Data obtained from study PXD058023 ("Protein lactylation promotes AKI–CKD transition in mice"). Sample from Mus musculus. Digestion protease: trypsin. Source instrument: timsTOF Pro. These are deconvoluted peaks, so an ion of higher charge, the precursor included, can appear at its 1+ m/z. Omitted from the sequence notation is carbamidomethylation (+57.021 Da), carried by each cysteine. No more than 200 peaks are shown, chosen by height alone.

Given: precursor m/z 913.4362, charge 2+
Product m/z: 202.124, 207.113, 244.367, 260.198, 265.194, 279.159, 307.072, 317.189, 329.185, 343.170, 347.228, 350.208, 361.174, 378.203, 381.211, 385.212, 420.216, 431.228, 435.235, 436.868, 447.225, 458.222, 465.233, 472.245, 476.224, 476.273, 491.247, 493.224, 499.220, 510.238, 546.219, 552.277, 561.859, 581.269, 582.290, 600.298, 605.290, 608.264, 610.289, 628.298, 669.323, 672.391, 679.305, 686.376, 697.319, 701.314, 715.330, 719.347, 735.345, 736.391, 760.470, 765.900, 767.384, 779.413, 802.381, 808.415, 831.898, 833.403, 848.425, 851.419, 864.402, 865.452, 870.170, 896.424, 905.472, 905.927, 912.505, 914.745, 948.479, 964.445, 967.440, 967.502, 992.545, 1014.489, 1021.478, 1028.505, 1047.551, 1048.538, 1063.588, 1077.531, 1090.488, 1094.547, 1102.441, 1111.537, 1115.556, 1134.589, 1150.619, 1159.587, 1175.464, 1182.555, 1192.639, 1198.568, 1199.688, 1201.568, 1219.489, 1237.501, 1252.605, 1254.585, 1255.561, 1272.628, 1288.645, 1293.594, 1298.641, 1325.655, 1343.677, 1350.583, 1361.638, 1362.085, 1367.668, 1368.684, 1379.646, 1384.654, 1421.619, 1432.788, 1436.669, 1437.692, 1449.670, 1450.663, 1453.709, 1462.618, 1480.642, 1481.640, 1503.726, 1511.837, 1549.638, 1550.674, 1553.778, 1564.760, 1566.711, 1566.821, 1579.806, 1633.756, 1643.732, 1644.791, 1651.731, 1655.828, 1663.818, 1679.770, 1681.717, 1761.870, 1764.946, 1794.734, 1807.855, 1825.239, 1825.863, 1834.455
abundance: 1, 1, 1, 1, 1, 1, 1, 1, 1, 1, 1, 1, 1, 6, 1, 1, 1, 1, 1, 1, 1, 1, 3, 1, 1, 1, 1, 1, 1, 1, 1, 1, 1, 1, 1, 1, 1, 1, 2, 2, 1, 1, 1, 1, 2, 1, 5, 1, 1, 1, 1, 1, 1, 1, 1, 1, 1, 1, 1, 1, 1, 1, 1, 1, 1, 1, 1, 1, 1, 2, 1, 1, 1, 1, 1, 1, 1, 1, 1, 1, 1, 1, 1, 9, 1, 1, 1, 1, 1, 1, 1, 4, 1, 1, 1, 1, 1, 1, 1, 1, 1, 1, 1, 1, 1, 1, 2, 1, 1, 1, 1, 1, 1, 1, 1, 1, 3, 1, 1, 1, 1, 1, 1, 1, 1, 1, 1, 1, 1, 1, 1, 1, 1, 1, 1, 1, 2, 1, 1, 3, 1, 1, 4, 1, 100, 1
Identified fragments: 260.198 y2; 347.228 y3; 350.208 a2; 361.174 b2-NH3; 378.203 b2; 447.225 b3-H2O; 465.233 b3; 476.273 y4; 610.289 b4-H2O; 628.298 b4; 672.391 y6-CH4SO; 697.319 b5-H2O; 715.330 b5; 736.391 y6; 831.898 y13²⁺; 833.403 y7-H2O; 851.419 y7; 1014.489 y8; 1111.537 y9; 1198.568 y10; 1219.489 b9-H2O; 1237.501 b9; 1350.583 b10; 1361.638 y11; 1462.618 b11-NH3; 1549.638 b12-NH3; 1644.791 y13-H2O; 1825.863 prec
ID: YK(hib)SYSPYDM(ox)LESIK
Confidence: very likely, 90%
Theoretical neutral mass: 1824.8492 Da
Precursor mass error: +4.8 ppm
Matched intensity: 78%
Bond coverage: 12 of 13
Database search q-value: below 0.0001
Taxon: Mus musculus
Measured neutral mass: 1824.858 Da
Order not fixed by the main ion series: I13-K14